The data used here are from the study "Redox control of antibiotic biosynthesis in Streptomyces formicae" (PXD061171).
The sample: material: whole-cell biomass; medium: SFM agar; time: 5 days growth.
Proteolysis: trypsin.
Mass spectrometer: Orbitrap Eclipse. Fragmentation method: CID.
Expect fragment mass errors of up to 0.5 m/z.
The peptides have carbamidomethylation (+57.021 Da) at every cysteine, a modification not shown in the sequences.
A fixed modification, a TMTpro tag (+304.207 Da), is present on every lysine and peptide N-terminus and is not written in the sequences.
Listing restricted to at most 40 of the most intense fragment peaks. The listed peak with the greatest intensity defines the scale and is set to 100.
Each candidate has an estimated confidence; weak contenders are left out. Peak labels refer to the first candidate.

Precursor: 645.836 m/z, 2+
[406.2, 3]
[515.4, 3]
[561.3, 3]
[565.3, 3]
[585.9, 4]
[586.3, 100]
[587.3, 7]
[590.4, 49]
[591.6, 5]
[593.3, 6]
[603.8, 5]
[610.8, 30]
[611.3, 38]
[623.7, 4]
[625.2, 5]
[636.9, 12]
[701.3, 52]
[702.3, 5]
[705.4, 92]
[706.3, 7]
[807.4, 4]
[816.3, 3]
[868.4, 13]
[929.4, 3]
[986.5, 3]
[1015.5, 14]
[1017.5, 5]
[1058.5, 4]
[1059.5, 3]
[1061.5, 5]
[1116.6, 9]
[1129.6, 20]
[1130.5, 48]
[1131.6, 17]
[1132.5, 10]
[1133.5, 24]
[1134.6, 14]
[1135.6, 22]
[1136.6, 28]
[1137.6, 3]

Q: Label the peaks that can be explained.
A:
y(4): 586.3
b(4): 705.4
y(5): 701.3
b(3): 590.4
b(6): 1015.5
b(5): 868.4
p-H2O²⁺: 636.9
b(7): 1116.6
b(4) isotope: 706.3
y(4) isotope: 587.3
b(3) isotope: 591.6
y(5) isotope: 702.3
y(6): 816.3
y(7): 929.4
y(3)-NH3: 406.2

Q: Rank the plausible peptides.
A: GLDDYFTR
Certainty: 99%
Lower-ranked matches: n/a